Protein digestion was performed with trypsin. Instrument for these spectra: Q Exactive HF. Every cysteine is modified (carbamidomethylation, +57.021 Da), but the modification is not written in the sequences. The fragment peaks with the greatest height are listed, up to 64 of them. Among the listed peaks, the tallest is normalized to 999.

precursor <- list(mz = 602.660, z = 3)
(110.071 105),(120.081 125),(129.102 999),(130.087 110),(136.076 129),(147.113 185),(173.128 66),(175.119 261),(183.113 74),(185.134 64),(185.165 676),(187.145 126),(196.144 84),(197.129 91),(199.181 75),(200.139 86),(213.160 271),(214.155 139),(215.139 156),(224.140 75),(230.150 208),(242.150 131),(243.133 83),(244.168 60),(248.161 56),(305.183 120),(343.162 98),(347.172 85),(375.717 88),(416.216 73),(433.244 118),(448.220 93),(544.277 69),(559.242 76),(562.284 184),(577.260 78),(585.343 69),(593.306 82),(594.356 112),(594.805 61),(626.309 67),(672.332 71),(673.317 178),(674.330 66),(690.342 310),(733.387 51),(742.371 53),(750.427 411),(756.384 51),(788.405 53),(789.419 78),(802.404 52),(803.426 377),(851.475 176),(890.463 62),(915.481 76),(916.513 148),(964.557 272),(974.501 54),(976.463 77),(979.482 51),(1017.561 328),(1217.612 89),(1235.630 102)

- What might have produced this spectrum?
  1) VLETKW(+31.99)TLLQEQGTK - fairly high, 90%

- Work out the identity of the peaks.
  147.11	y_1
248.16	y_2
305.18	y_3
433.24	y_4
562.28	y_5
690.34	y_6
803.43	y_7
916.51	y_8
1017.56	y_9
1235.63	y_10
213.16	b_2
789.42	b_6
890.46	b_7
129.10	y_1-18
130.09	y_1-17
230.15	y_2-18
416.22	y_4-17
544.28	y_5-18
672.33	y_6-18
673.32	y_6-17
1217.61	y_10-18
788.41	y_13-18^2
185.17	a_2
187.15	int. TL-28
197.13	int. TL-18
214.16	int. LQ-28
215.14	int. TL
242.15	int. LQ
243.13	int. LE
347.17	int. KW(+31.99)
448.22	int. TKW(+31.99)
577.26	int. ETKW(+31.99)

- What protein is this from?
  Keratin, type II cytoskeletal 6A (KRT6A, P02538), residues 190 to 204.

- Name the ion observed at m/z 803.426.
  You are looking at y_7 at m/z 803.426, which corresponds to the last 7 residues (LQEQGTK), charge 1+.